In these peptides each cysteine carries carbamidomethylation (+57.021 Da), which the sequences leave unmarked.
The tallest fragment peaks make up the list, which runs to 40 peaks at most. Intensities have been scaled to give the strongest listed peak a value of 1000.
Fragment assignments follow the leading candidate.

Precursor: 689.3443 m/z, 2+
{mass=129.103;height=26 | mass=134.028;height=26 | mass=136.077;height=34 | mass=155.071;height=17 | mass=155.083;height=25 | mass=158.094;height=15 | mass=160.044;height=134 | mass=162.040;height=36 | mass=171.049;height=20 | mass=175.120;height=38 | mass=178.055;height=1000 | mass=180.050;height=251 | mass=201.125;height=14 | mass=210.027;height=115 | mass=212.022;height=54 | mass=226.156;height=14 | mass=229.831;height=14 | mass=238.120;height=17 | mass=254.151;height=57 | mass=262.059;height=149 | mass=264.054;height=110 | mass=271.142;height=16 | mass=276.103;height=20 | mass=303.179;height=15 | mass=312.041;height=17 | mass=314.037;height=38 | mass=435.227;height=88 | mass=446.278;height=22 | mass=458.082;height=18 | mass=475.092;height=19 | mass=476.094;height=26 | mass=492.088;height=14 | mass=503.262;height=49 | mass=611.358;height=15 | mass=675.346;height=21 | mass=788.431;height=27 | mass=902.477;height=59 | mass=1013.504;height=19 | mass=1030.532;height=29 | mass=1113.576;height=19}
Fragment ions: y4+ at 446.278; y6+ +ND at 675.346; y7+ +L at 788.431; y8+ +N at 902.477; y9+ +Q at 1030.532; b2+ +VT at 201.125; y9-NH3+ at 1013.504; y10-CH4SO+ at 1113.576
Peptide: VTM(ox)QNLNDRLAS, probability 90%
Modifications: oxidation on M3
Precursor error: +1.6 ppm
Intensity explained: 8%
Bonds covered: 6 of 11
Neutral mass: 1376.674 Da
Termini: one end was not made by the enzyme
Stretches of unproven order: V1-T2, N7-D8, R9-S12

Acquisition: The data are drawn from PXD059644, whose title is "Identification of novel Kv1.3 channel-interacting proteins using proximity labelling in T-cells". Organism(s): Homo sapiens. Conditions of this sample: strain: Jurkat clone E6-1; material: cells; medium: RPMI-1640 with 10% FBS. Digestion of the proteins employed trypsin. Recorded on Q Exactive. These are deconvoluted peaks, so an ion of higher charge, the precursor included, can appear at its 1+ m/z.